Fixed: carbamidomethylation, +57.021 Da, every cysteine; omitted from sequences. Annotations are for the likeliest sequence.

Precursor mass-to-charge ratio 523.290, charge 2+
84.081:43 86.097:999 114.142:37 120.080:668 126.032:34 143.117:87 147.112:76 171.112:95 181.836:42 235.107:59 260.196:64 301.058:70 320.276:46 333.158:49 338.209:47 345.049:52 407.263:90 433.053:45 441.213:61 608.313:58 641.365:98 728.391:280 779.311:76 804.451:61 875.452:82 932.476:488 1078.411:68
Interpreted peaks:
y1 +K: 147.112
y2 +I: 260.196
y3 +F: 407.263
y5 +SF: 641.365
y6 +S: 728.391
y7 +F: 875.452
y8 +G: 932.476
b2 +LG: 171.112
a2: 143.117
FS internal: 235.107
imm K-NH3: 84.081
imm L/I: 86.097
imm F: 120.080
First choice: LGFSSFFIK, 0.99
Intensity explained: 81%; Bonds covered: 7 of 8; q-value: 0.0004; Precursor neutral mass: 1044.565 Da; Order not fixed by the main ion series: S5-F6

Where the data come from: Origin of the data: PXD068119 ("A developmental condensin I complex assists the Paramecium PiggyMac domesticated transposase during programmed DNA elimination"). This sample is of Paramecium tetraurelia origin. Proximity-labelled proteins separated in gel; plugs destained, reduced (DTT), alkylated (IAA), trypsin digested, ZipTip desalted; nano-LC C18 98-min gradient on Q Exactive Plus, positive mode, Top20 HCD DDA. Protein cleavage by trypsin.